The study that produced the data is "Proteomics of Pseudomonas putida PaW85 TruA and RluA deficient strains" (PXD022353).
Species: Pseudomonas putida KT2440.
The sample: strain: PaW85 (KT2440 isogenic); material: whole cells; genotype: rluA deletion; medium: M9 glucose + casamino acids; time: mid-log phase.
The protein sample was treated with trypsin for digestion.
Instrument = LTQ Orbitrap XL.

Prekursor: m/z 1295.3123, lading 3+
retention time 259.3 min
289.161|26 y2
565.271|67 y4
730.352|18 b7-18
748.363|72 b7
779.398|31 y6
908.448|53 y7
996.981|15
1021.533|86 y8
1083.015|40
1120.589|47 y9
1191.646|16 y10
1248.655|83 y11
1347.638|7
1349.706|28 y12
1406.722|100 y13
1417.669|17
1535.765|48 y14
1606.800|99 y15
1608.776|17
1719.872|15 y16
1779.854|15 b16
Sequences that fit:
#1 TAPYPAFPTDMQAQFISLNAIAEGTGAVIETIFENR, fairly confident
Mods: none
Formula: C175H267N43O55S
Matched intensity: 89%
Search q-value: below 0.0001
Organism: Pseudomonas putida
Neutral mass: 3882.915 Da
Order not fixed by the main ion series: T1-F7, P8-I16, S17-A20, T31-I32, F33-E34, N35-R36